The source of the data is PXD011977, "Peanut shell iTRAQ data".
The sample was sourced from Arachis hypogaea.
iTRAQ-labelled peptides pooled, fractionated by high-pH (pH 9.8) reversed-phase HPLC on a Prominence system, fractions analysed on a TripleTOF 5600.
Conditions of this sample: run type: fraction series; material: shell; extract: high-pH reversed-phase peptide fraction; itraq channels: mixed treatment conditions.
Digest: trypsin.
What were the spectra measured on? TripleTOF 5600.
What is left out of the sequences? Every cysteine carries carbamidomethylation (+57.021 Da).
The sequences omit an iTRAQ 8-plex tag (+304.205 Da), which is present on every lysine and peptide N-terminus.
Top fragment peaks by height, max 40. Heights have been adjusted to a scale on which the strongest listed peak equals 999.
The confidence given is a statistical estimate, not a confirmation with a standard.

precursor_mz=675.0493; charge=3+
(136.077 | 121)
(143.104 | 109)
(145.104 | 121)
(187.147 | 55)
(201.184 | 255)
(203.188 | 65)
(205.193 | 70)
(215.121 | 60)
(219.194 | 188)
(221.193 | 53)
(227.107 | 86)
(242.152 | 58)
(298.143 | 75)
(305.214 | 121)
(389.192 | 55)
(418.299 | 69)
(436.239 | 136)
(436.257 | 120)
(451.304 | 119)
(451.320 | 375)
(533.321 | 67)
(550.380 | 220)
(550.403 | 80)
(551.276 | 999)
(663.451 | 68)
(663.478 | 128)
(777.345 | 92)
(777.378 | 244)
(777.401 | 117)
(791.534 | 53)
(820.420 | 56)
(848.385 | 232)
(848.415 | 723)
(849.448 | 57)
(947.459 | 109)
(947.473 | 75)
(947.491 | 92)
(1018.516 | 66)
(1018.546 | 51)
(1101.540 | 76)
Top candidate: MDPEAVATLQLVK (0.99)
Chemical formula: C76[13C]14H155N21[15N]2O26S
Calculated monoisotopic mass: 2022.1645 Da
Precursor mass error: -19.0 ppm
Peak annotations:
| m/z | ion |
|---|---|
| 451.32 | y1 +K |
| 550.38 | y2 +V |
| 663.48 | y3 +L |
| 791.53 | y4 +Q |
| 436.26 | b1 +M |
| 551.28 | b2 +D |
| 777.38 | b4 +PE |
| 848.42 | b5 +A |
| 947.47 | b6 +V |
| 1018.52 | b7 +A |
| 1101.54 | b8-H2O |
| 820.42 | a5 |
| 242.15 | int LQ |
| 298.14 | int PEA |
| 305.21 | intact tag |